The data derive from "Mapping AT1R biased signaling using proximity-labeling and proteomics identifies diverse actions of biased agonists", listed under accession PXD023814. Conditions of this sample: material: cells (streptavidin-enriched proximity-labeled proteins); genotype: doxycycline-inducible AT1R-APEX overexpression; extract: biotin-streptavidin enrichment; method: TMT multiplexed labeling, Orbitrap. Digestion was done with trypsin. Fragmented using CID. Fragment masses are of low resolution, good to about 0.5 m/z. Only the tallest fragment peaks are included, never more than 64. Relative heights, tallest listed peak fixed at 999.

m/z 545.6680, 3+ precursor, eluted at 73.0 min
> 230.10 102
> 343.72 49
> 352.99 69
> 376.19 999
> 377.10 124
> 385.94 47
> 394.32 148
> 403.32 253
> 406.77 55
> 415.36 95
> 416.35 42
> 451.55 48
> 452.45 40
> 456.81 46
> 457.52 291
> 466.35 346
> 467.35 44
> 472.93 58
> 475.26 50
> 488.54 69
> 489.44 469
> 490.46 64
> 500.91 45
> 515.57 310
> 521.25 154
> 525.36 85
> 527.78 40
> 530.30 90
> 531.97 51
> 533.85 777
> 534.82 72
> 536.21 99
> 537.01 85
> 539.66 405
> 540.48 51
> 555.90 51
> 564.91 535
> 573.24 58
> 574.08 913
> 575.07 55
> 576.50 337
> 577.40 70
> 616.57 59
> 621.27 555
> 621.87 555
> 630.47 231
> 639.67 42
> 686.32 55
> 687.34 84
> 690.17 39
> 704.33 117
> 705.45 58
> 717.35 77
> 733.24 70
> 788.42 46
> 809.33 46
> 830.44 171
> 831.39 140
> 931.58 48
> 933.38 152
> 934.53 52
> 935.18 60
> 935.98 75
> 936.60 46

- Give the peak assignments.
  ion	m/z
y1	376.19
y2	489.44
y3	576.50
y4	704.33
y5(2+)	403.32
b4	717.35
b5	830.44
b6	931.58
b6(2+)	466.35
b7(2+)	530.30
b8(2+)	574.08
b9(2+)	630.47
y4-NH3	687.34
y5-H2O(2+)	394.32
b6-H2O(2+)	457.52
b7-H2O(2+)	521.25
b8-H2O(2+)	564.91
b9-H2O(2+)	621.27
precursor-H2O(3+)	539.66
y1 isotope	377.10
y2 isotope	490.46
y3 isotope	577.40
y4 isotope	705.45

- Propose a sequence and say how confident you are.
  1) (+229.16)-ILC(+57.02)TLTQSLK(+229.16) - 0.99